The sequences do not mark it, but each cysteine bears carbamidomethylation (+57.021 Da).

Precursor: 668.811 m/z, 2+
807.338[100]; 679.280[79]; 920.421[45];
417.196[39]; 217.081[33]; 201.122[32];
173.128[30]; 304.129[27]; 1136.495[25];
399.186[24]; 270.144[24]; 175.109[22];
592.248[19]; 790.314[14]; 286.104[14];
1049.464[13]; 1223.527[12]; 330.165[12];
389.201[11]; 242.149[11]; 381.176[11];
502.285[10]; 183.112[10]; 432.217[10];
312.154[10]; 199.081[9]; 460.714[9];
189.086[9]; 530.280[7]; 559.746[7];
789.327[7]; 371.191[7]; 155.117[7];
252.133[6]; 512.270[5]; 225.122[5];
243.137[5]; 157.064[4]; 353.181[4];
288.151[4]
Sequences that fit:
* LSSEIQSCQER: 99%
Theoretical neutral mass: 1335.6089 Da; Cleavages seen: 8 of 10; Observed mass: 1335.607 Da
Ion assignments:
807.338[100] = y6; 679.280[79] = y5; 920.421[45] = y7;
417.196[39] = b4; 217.081[33] = int. SE; 201.122[32] = b2;
173.128[30] = a2; 304.129[27] = n/a; 1136.495[25] = y9;
399.186[24] = b4-H2O; 270.144[24] = b3-H2O; 175.109[22] = n/a;
592.248[19] = y4; 790.314[14] = y6-NH3; 286.104[14] = n/a;
1049.464[13] = y8; 1223.527[12] = y10; 330.165[12] = int. SEI;
389.201[11] = a4; 242.149[11] = int. IQ; 381.176[11] = n/a;
502.285[10] = a5; 183.112[10] = b2-H2O; 432.217[10] = y3;
312.154[10] = int. SEI-H2O; 199.081[9] = n/a; 460.714[9] = y7(2+);
189.086[9] = int. SE-CO; 530.280[7] = b5; 559.746[7] = y9-H2O(2+);
789.327[7] = y6-H2O; 371.191[7] = int. EIQ; 155.117[7] = n/a;
252.133[6] = n/a; 512.270[5] = b5-H2O; 225.122[5] = n/a;
243.137[5] = n/a; 157.064[4] = n/a; 353.181[4] = int. EIQ-H2O;
288.151[4] = b3

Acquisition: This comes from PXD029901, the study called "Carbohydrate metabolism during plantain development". The sample originates from Musa AAB Group. Sample conditions: material: fruit pulp; extract: phenol extraction, ammonium acetate precipitation, tryptic digest. The enzyme used for digestion was trypsin. MS instrument: Q Exactive.